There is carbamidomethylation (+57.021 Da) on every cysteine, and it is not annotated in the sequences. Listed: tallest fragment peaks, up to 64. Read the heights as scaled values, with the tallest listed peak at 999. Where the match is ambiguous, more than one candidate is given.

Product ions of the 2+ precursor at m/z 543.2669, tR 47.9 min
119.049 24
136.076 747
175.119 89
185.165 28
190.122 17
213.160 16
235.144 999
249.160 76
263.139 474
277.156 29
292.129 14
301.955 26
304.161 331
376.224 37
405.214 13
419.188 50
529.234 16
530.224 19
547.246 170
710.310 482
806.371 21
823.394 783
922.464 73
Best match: YVIYQDER (almost certain)
Modifications: none; Chemical formula: C49H72N12O16; Matched intensity: 99%; Bond coverage: 7 of 7; Neutral mass: 1084.519 Da
Fragment ions:
mz,ion
136.076,Y immonium
175.119,y1
185.165,internal VI-CO
213.160,internal VI
235.144,a2
249.160,internal IY-CO
263.139,b2
277.156,internal IY
292.129,internal YQ
304.161,y2
376.224,b3
405.214,internal IYQ
419.188,y3
529.234,y4-H2O
530.224,y4-NH3
547.246,y4
710.310,y5
806.371,y6-NH3
823.394,y6
922.464,y7

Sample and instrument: Sample species: Arabidopsis thaliana. Experimental condition: strain: Columbia-0; genotype: wild type. Proteins were proteolysed with trypsin. The instrument in this experiment was Q Exactive HF; ions were fragmented by HCD.